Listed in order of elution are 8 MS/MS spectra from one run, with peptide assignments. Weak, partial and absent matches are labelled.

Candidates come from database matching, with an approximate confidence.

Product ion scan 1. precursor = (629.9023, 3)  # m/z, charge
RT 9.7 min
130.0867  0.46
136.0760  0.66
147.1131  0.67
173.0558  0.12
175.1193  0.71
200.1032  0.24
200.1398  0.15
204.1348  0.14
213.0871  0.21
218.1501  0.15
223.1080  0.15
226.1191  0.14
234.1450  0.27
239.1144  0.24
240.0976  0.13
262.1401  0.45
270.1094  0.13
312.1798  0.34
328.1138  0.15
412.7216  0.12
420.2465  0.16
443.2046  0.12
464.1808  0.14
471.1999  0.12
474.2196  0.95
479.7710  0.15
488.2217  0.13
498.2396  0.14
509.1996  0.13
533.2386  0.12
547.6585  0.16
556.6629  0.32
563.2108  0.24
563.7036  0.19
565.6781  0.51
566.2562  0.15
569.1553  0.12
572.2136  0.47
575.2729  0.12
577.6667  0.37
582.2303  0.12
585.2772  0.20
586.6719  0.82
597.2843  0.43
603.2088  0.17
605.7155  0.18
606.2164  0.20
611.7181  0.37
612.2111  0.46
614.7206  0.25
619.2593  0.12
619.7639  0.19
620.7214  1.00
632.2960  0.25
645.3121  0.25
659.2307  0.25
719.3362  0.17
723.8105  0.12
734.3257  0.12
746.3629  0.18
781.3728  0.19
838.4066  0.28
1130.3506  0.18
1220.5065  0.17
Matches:
1. GDAC(pam)DHDDDNDGIPDDK 0.90
PTMs: propionamide on C4
Mass error: -0.5 ppm
Backbone bonds with an ion: 4 of 16
Taxon: Homo sapiens
Fragment assignments:
130.0867  0.46 [y1-NH3]
136.0760  0.66 [n/a]
147.1131  0.67 [y1]
173.0558  0.12 [b2]
175.1193  0.71 [n/a]
200.1032  0.24 [n/a]
200.1398  0.15 [n/a]
204.1348  0.14 [n/a]
213.0871  0.21 [n/a]
218.1501  0.15 [n/a]
223.1080  0.15 [n/a]
226.1191  0.14 [n/a]
234.1450  0.27 [n/a]
239.1144  0.24 [n/a]
240.0976  0.13 [n/a]
262.1401  0.45 [y2]
270.1094  0.13 [n/a]
312.1798  0.34 [n/a]
328.1138  0.15 [n/a]
412.7216  0.12 [n/a]
420.2465  0.16 [n/a]
443.2046  0.12 [n/a]
464.1808  0.14 [n/a]
471.1999  0.12 [n/a]
474.2196  0.95 [y4]
479.7710  0.15 [n/a]
488.2217  0.13 [n/a]
498.2396  0.14 [n/a]
509.1996  0.13 [n/a]
533.2386  0.12 [n/a]
547.6585  0.16 [n/a]
556.6629  0.32 [b10-NH3^2+]
563.2108  0.24 [n/a]
563.7036  0.19 [n/a]
565.6781  0.51 [n/a]
566.2562  0.15 [n/a]
569.1553  0.12 [n/a]
572.2136  0.47 [n/a]
575.2729  0.12 [n/a]
577.6667  0.37 [n/a]
582.2303  0.12 [n/a]
585.2772  0.20 [n/a]
586.6719  0.82 [n/a]
597.2843  0.43 [n/a]
603.2088  0.17 [n/a]
605.7155  0.18 [n/a]
606.2164  0.20 [n/a]
611.7181  0.37 [n/a]
612.2111  0.46 [n/a]
614.7206  0.25 [n/a]
619.2593  0.12 [n/a]
619.7639  0.19 [n/a]
620.7214  1.00 [n/a]
632.2960  0.25 [n/a]
645.3121  0.25 [n/a]
659.2307  0.25 [n/a]
719.3362  0.17 [n/a]
723.8105  0.12 [n/a]
734.3257  0.12 [n/a]
746.3629  0.18 [n/a]
781.3728  0.19 [n/a]
838.4066  0.28 [n/a]
1130.3506  0.18 [n/a]
1220.5065  0.17 [n/a]

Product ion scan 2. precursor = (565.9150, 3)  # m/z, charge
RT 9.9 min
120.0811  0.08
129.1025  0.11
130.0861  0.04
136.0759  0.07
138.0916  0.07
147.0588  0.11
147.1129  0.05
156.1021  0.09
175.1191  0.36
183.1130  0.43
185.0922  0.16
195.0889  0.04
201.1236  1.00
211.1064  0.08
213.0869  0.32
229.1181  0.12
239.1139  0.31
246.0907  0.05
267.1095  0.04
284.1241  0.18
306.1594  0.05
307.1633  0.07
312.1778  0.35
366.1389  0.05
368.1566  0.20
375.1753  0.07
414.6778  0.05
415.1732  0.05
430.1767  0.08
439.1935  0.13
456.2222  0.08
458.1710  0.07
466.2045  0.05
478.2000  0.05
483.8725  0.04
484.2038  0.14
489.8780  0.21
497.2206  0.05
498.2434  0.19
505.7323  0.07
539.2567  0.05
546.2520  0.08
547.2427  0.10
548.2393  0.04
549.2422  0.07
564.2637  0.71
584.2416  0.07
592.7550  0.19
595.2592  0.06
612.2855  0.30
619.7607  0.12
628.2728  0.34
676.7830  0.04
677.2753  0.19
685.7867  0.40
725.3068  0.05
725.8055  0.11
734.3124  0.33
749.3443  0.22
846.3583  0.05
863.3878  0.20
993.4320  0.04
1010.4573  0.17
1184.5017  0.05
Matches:
1. EVPDAC(pam)FNHNGEHR 0.99
PTMs: propionamide on C6
Mass error: +0.7 ppm
Backbone bonds with an ion: 10 of 13
Taxon: Homo sapiens
Fragment assignments:
120.0811  0.08 [imm. F]
129.1025  0.11 [n/a]
130.0861  0.04 [n/a]
136.0759  0.07 [n/a]
138.0916  0.07 [n/a]
147.0588  0.11 [n/a]
147.1129  0.05 [n/a]
156.1021  0.09 [n/a]
175.1191  0.36 [y1]
183.1130  0.43 [n/a]
185.0922  0.16 [internal-PD-CO]
195.0889  0.04 [n/a]
201.1236  1.00 [a2]
211.1064  0.08 [b2-H2O]
213.0869  0.32 [internal-PD]
229.1181  0.12 [b2]
239.1139  0.31 [internal-EH-CO]
246.0907  0.05 [internal-AC(pam)]
267.1095  0.04 [internal-EH]
284.1241  0.18 [internal-PDA]
306.1594  0.05 [n/a]
307.1633  0.07 [n/a]
312.1778  0.35 [y2]
366.1389  0.05 [n/a]
368.1566  0.20 [n/a]
375.1753  0.07 [y6^2+]
414.6778  0.05 [n/a]
415.1732  0.05 [n/a]
430.1767  0.08 [n/a]
439.1935  0.13 [n/a]
456.2222  0.08 [n/a]
458.1710  0.07 [internal-PDAC(pam)]
466.2045  0.05 [n/a]
478.2000  0.05 [n/a]
483.8725  0.04 [n/a]
484.2038  0.14 [n/a]
489.8780  0.21 [y12^3+]
497.2206  0.05 [y8-NH3^2+]
498.2434  0.19 [y4]
505.7323  0.07 [y8^2+]
539.2567  0.05 [n/a]
546.2520  0.08 [n/a]
547.2427  0.10 [n/a]
548.2393  0.04 [n/a]
549.2422  0.07 [n/a]
564.2637  0.71 [n/a]
584.2416  0.07 [y9-NH3^2+]
592.7550  0.19 [y9^2+]
595.2592  0.06 [y5-NH3]
612.2855  0.30 [y5]
619.7607  0.12 [n/a]
628.2728  0.34 [n/a]
676.7830  0.04 [y11-H2O^2+]
677.2753  0.19 [y11-NH3^2+]
685.7867  0.40 [y11^2+]
725.3068  0.05 [y12-H2O^2+]
725.8055  0.11 [y12-NH3^2+]
734.3124  0.33 [y12^2+]
749.3443  0.22 [y6]
846.3583  0.05 [y7-NH3]
863.3878  0.20 [y7]
993.4320  0.04 [y8-NH3]
1010.4573  0.17 [y8]
1184.5017  0.05 [y9]

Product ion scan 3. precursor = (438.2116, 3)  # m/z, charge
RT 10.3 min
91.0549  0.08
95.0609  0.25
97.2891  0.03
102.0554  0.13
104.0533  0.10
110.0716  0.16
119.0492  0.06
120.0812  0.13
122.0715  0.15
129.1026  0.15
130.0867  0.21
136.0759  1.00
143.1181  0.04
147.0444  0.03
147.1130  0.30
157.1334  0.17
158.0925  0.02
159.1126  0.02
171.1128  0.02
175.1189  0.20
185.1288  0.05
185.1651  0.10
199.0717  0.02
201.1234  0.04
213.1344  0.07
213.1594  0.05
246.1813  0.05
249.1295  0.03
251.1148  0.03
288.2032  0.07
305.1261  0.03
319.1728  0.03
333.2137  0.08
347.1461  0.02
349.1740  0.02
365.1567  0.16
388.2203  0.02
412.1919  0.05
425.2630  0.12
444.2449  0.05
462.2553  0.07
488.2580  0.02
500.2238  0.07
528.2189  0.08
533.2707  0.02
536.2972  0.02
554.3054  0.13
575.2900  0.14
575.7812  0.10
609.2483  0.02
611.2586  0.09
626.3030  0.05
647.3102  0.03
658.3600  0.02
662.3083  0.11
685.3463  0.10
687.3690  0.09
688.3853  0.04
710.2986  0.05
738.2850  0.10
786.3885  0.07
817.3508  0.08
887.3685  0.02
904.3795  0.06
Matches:
1. YC(pam)RDEIESVK 0.99
PTMs: propionamide on C2
Mass error: +0.1 ppm
Backbone bonds with an ion: 7 of 9
Taxon: Homo sapiens
Fragment assignments:
91.0549  0.08 [n/a]
95.0609  0.25 [n/a]
97.2891  0.03 [n/a]
102.0554  0.13 [imm. E]
104.0533  0.10 [n/a]
110.0716  0.16 [n/a]
119.0492  0.06 [n/a]
120.0812  0.13 [n/a]
122.0715  0.15 [n/a]
129.1026  0.15 [y1-H2O]
130.0867  0.21 [y1-NH3]
136.0759  1.00 [imm. Y]
143.1181  0.04 [n/a]
147.0444  0.03 [n/a]
147.1130  0.30 [y1]
157.1334  0.17 [n/a]
158.0925  0.02 [n/a]
159.1126  0.02 [n/a]
171.1128  0.02 [n/a]
175.1189  0.20 [n/a]
185.1288  0.05 [n/a]
185.1651  0.10 [n/a]
199.0717  0.02 [n/a]
201.1234  0.04 [n/a]
213.1344  0.07 [n/a]
213.1594  0.05 [n/a]
246.1813  0.05 [y2]
249.1295  0.03 [n/a]
251.1148  0.03 [n/a]
288.2032  0.07 [n/a]
305.1261  0.03 [b4^2+]
319.1728  0.03 [n/a]
333.2137  0.08 [y3]
347.1461  0.02 [n/a]
349.1740  0.02 [n/a]
365.1567  0.16 [n/a]
388.2203  0.02 [n/a]
412.1919  0.05 [n/a]
425.2630  0.12 [n/a]
444.2449  0.05 [y4-H2O]
462.2553  0.07 [y4]
488.2580  0.02 [y8^2+]
500.2238  0.07 [n/a]
528.2189  0.08 [n/a]
533.2707  0.02 [n/a]
536.2972  0.02 [n/a]
554.3054  0.13 [n/a]
575.2900  0.14 [n/a]
575.7812  0.10 [n/a]
609.2483  0.02 [b4]
611.2586  0.09 [n/a]
626.3030  0.05 [n/a]
647.3102  0.03 [n/a]
658.3600  0.02 [n/a]
662.3083  0.11 [n/a]
685.3463  0.10 [n/a]
687.3690  0.09 [n/a]
688.3853  0.04 [n/a]
710.2986  0.05 [n/a]
738.2850  0.10 [b5]
786.3885  0.07 [n/a]
817.3508  0.08 [n/a]
887.3685  0.02 [n/a]
904.3795  0.06 [n/a]

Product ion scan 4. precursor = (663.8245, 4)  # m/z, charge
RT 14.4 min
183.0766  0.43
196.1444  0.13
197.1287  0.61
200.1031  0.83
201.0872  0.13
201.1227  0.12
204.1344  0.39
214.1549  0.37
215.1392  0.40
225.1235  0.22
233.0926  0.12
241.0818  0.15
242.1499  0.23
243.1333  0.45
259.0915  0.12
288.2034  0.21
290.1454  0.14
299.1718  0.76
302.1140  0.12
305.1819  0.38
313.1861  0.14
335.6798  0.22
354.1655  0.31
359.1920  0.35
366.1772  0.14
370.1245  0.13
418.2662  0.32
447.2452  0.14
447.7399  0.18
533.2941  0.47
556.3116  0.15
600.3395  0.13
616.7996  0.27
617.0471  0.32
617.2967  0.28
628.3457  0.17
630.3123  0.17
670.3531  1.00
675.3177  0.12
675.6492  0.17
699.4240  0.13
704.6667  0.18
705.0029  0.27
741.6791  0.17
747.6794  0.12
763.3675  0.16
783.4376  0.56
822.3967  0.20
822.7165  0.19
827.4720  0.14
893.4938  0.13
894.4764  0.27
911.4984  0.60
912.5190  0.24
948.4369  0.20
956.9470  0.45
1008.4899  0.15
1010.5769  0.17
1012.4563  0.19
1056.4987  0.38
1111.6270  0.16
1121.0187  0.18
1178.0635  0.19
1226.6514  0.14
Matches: no confident match

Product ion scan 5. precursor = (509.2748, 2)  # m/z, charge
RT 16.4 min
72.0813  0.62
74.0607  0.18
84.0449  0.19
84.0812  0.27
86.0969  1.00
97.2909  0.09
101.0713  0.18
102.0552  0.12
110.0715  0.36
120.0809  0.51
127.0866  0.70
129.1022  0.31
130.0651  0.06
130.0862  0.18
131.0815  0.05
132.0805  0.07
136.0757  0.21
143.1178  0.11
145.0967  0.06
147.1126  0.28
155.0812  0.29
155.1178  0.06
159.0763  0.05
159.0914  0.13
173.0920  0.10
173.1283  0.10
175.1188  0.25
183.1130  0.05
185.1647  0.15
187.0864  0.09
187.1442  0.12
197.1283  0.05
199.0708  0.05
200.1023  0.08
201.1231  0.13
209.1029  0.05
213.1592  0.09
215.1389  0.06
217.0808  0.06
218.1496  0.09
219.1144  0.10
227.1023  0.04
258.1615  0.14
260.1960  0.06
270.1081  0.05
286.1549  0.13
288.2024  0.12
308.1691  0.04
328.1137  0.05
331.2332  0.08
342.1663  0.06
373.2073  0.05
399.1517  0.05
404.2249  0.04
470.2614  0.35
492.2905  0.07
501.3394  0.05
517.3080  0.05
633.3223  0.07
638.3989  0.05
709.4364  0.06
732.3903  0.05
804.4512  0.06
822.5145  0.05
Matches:
1. VWVYPPEK 0.90
PTMs: none
Mass error: +1.9 ppm
Backbone bonds with an ion: 5 of 7
Taxon: Homo sapiens
Fragment assignments:
72.0813  0.62 [imm. V]
74.0607  0.18 [n/a]
84.0449  0.19 [imm. E-H2O]
84.0812  0.27 [imm. K-NH3]
86.0969  1.00 [n/a]
97.2909  0.09 [n/a]
101.0713  0.18 [n/a]
102.0552  0.12 [imm. E]
110.0715  0.36 [n/a]
120.0809  0.51 [n/a]
127.0866  0.70 [n/a]
129.1022  0.31 [y1-H2O]
130.0651  0.06 [n/a]
130.0862  0.18 [y1-NH3]
131.0815  0.05 [n/a]
132.0805  0.07 [n/a]
136.0757  0.21 [imm. Y]
143.1178  0.11 [n/a]
145.0967  0.06 [n/a]
147.1126  0.28 [y1]
155.0812  0.29 [n/a]
155.1178  0.06 [n/a]
159.0763  0.05 [n/a]
159.0914  0.13 [imm. W]
173.0920  0.10 [n/a]
173.1283  0.10 [n/a]
175.1188  0.25 [n/a]
183.1130  0.05 [n/a]
185.1647  0.15 [n/a]
187.0864  0.09 [n/a]
187.1442  0.12 [n/a]
197.1283  0.05 [n/a]
199.0708  0.05 [n/a]
200.1023  0.08 [n/a]
201.1231  0.13 [n/a]
209.1029  0.05 [n/a]
213.1592  0.09 [n/a]
215.1389  0.06 [n/a]
217.0808  0.06 [n/a]
218.1496  0.09 [n/a]
219.1144  0.10 [n/a]
227.1023  0.04 [n/a]
258.1615  0.14 [a2]
260.1960  0.06 [n/a]
270.1081  0.05 [n/a]
286.1549  0.13 [b2]
288.2024  0.12 [n/a]
308.1691  0.04 [n/a]
328.1137  0.05 [n/a]
331.2332  0.08 [n/a]
342.1663  0.06 [n/a]
373.2073  0.05 [y3]
399.1517  0.05 [n/a]
404.2249  0.04 [n/a]
470.2614  0.35 [y4]
492.2905  0.07 [n/a]
501.3394  0.05 [n/a]
517.3080  0.05 [n/a]
633.3223  0.07 [y5]
638.3989  0.05 [n/a]
709.4364  0.06 [n/a]
732.3903  0.05 [y6]
804.4512  0.06 [n/a]
822.5145  0.05 [n/a]

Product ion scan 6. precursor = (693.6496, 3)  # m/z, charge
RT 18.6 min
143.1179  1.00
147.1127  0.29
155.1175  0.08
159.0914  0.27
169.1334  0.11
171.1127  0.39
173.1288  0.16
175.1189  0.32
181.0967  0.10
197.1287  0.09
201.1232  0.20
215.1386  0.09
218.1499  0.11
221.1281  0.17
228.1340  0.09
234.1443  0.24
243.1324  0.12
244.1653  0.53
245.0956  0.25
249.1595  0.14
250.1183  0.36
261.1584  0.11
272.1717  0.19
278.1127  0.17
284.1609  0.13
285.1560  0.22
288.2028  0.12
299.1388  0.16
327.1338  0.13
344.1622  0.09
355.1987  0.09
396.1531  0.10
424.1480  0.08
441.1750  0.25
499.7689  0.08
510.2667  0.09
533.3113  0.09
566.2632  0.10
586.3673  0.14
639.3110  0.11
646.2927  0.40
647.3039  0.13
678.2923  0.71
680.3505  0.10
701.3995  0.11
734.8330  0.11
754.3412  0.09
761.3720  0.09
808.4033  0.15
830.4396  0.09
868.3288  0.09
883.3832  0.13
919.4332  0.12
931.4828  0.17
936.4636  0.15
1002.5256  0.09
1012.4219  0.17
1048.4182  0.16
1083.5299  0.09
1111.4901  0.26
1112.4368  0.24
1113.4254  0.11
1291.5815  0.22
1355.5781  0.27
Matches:
1. GLNYYLPM(ox)VEEDEHEPK 0.99
PTMs: oxidation on M8
Mass error: -1.6 ppm
Backbone bonds with an ion: 12 of 16
Taxon: Homo sapiens
Fragment assignments:
143.1179  1.00 [a2]
147.1127  0.29 [y1]
155.1175  0.08 [n/a]
159.0914  0.27 [n/a]
169.1334  0.11 [n/a]
171.1127  0.39 [b2]
173.1288  0.16 [n/a]
175.1189  0.32 [n/a]
181.0967  0.10 [n/a]
197.1287  0.09 [n/a]
201.1232  0.20 [n/a]
215.1386  0.09 [n/a]
218.1499  0.11 [n/a]
221.1281  0.17 [n/a]
228.1340  0.09 [n/a]
234.1443  0.24 [n/a]
243.1324  0.12 [n/a]
244.1653  0.53 [y2]
245.0956  0.25 [n/a]
249.1595  0.14 [n/a]
250.1183  0.36 [n/a]
261.1584  0.11 [n/a]
272.1717  0.19 [n/a]
278.1127  0.17 [n/a]
284.1609  0.13 [n/a]
285.1560  0.22 [b3]
288.2028  0.12 [n/a]
299.1388  0.16 [n/a]
327.1338  0.13 [n/a]
344.1622  0.09 [internal-PM(ox)V]
355.1987  0.09 [y3-H2O]
396.1531  0.10 [internal-EHE]
424.1480  0.08 [n/a]
441.1750  0.25 [internal-NYY]
499.7689  0.08 [n/a]
510.2667  0.09 [y4]
533.3113  0.09 [n/a]
566.2632  0.10 [n/a]
586.3673  0.14 [n/a]
639.3110  0.11 [y5]
646.2927  0.40 [y11-CH4SO^2+]
647.3039  0.13 [n/a]
678.2923  0.71 [y11^2+]
680.3505  0.10 [n/a]
701.3995  0.11 [n/a]
734.8330  0.11 [y12^2+]
754.3412  0.09 [y6]
761.3720  0.09 [n/a]
808.4033  0.15 [n/a]
830.4396  0.09 [n/a]
868.3288  0.09 [n/a]
883.3832  0.13 [y7]
919.4332  0.12 [n/a]
931.4828  0.17 [n/a]
936.4636  0.15 [n/a]
1002.5256  0.09 [n/a]
1012.4219  0.17 [y8]
1048.4182  0.16 [n/a]
1083.5299  0.09 [n/a]
1111.4901  0.26 [y9]
1112.4368  0.24 [n/a]
1113.4254  0.11 [n/a]
1291.5815  0.22 [y11-CH4SO]
1355.5781  0.27 [y11]

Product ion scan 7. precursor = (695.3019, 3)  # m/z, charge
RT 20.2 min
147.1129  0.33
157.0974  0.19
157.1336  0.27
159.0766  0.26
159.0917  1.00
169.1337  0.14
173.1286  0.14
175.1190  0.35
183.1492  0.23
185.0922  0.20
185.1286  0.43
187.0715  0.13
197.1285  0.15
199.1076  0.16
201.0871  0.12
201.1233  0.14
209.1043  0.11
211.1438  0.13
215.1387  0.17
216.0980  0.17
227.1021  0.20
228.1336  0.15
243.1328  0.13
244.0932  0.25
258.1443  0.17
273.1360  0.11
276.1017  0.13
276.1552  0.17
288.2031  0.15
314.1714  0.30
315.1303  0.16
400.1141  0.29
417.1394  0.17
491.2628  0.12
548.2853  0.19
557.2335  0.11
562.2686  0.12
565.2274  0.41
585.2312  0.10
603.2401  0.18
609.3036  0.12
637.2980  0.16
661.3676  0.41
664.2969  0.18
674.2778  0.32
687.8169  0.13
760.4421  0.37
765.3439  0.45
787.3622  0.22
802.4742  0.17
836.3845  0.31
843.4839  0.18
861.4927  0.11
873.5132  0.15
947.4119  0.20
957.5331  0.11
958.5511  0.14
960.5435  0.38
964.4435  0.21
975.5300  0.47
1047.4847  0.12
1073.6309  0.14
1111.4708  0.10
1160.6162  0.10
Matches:
1. DAPEGGFDAIM(ox)QATVC(pam)DEK 0.99
PTMs: oxidation on M11 and propionamide on C16
Mass error: -1.7 ppm
Backbone bonds with an ion: 10 of 18
Taxon: Homo sapiens
Fragment assignments:
147.1129  0.33 [y1]
157.0974  0.19 [n/a]
157.1336  0.27 [n/a]
159.0766  0.26 [a2]
159.0917  1.00 [n/a]
169.1337  0.14 [n/a]
173.1286  0.14 [n/a]
175.1190  0.35 [n/a]
183.1492  0.23 [n/a]
185.0922  0.20 [n/a]
185.1286  0.43 [n/a]
187.0715  0.13 [b2]
197.1285  0.15 [n/a]
199.1076  0.16 [n/a]
201.0871  0.12 [n/a]
201.1233  0.14 [n/a]
209.1043  0.11 [n/a]
211.1438  0.13 [n/a]
215.1387  0.17 [n/a]
216.0980  0.17 [n/a]
227.1021  0.20 [n/a]
228.1336  0.15 [n/a]
243.1328  0.13 [n/a]
244.0932  0.25 [internal-EGG]
258.1443  0.17 [y2-H2O]
273.1360  0.11 [n/a]
276.1017  0.13 [n/a]
276.1552  0.17 [y2]
288.2031  0.15 [n/a]
314.1714  0.30 [n/a]
315.1303  0.16 [n/a]
400.1141  0.29 [n/a]
417.1394  0.17 [n/a]
491.2628  0.12 [n/a]
548.2853  0.19 [n/a]
557.2335  0.11 [n/a]
562.2686  0.12 [n/a]
565.2274  0.41 [y4]
585.2312  0.10 [n/a]
603.2401  0.18 [internal-PEGGFD]
609.3036  0.12 [n/a]
637.2980  0.16 [n/a]
661.3676  0.41 [n/a]
664.2969  0.18 [y5]
674.2778  0.32 [b7]
687.8169  0.13 [n/a]
760.4421  0.37 [n/a]
765.3439  0.45 [y6]
787.3622  0.22 [n/a]
802.4742  0.17 [n/a]
836.3845  0.31 [y7]
843.4839  0.18 [n/a]
861.4927  0.11 [n/a]
873.5132  0.15 [n/a]
947.4119  0.20 [y8-NH3]
957.5331  0.11 [n/a]
958.5511  0.14 [n/a]
960.5435  0.38 [n/a]
964.4435  0.21 [y8]
975.5300  0.47 [n/a]
1047.4847  0.12 [n/a]
1073.6309  0.14 [n/a]
1111.4708  0.10 [y9]
1160.6162  0.10 [n/a]

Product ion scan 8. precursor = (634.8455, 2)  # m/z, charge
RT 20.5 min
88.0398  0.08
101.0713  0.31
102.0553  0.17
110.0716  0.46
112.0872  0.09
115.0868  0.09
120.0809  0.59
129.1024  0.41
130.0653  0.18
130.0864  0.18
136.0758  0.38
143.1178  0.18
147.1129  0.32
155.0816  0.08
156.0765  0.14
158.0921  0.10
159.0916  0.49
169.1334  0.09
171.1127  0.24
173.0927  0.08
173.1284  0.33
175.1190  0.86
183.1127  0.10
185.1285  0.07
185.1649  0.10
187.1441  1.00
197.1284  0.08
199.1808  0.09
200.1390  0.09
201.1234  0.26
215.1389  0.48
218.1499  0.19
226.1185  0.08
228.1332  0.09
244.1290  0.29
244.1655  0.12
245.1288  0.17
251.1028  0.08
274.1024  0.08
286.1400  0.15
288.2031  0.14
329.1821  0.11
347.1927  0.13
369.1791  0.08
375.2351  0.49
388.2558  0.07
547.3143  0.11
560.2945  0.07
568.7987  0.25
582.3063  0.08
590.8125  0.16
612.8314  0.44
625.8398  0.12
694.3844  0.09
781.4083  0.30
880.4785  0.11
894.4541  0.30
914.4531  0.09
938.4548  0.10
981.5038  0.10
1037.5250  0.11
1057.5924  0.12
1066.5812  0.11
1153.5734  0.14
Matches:
1. QSPEIPLESLR 0.50
Fragment assignments:
88.0398  0.08 [n/a]
101.0713  0.31 [a1]
102.0553  0.17 [imm. E]
110.0716  0.46 [n/a]
112.0872  0.09 [imm. R-NH3]
115.0868  0.09 [n/a]
120.0809  0.59 [n/a]
129.1024  0.41 [n/a]
130.0653  0.18 [n/a]
130.0864  0.18 [n/a]
136.0758  0.38 [n/a]
143.1178  0.18 [n/a]
147.1129  0.32 [n/a]
155.0816  0.08 [n/a]
156.0765  0.14 [n/a]
158.0921  0.10 [y1-NH3]
159.0916  0.49 [n/a]
169.1334  0.09 [n/a]
171.1127  0.24 [n/a]
173.0927  0.08 [n/a]
173.1284  0.33 [n/a]
175.1190  0.86 [y1]
183.1127  0.10 [n/a]
185.1285  0.07 [n/a]
185.1649  0.10 [n/a]
187.1441  1.00 [n/a]
197.1284  0.08 [n/a]
199.1808  0.09 [n/a]
200.1390  0.09 [n/a]
201.1234  0.26 [n/a]
215.1389  0.48 [n/a]
218.1499  0.19 [n/a]
226.1185  0.08 [n/a]
228.1332  0.09 [n/a]
244.1290  0.29 [n/a]
244.1655  0.12 [n/a]
245.1288  0.17 [n/a]
251.1028  0.08 [n/a]
274.1024  0.08 [n/a]
286.1400  0.15 [n/a]
288.2031  0.14 [y2]
329.1821  0.11 [n/a]
347.1927  0.13 [n/a]
369.1791  0.08 [n/a]
375.2351  0.49 [y3]
388.2558  0.07 [n/a]
547.3143  0.11 [n/a]
560.2945  0.07 [n/a]
568.7987  0.25 [n/a]
582.3063  0.08 [n/a]
590.8125  0.16 [n/a]
612.8314  0.44 [n/a]
625.8398  0.12 [prec-H2O^2+]
694.3844  0.09 [n/a]
781.4083  0.30 [n/a]
880.4785  0.11 [n/a]
894.4541  0.30 [b8]
914.4531  0.09 [n/a]
938.4548  0.10 [n/a]
981.5038  0.10 [n/a]
1037.5250  0.11 [n/a]
1057.5924  0.12 [n/a]
1066.5812  0.11 [n/a]
1153.5734  0.14 [n/a]
Probable co-eluting peptide: IGDTVSFSIEAK/2 at m/z 633.83, with y1 147.1129, b2 171.1127, y2 218.1499, b3 286.1400, y3 347.1927, y7 781.4083, y8 880.4785, y11 1153.5734

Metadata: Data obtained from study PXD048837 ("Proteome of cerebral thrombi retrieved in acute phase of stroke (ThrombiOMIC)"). The sample originates from Homo sapiens. Thrombi homogenized in urea/thiourea/DDM/DTT lysis buffer, 100 µg protein short-run on urea PAGE, gel cut at 40 kDa, in-gel trypsin digestion; nanoLC (EASY-Spray C18, 120 min gradient) on Q Exactive Plus, label-free DDA. The sample: material: cerebral thrombus; clinical group: acute ischemic stroke with large vessel occlusion; treatment: mechanical thrombectomy; extract: gel portion 130-40 kDa, in-gel tryptic digest. Proteins were digested with trypsin. Fragmentation used: HCD.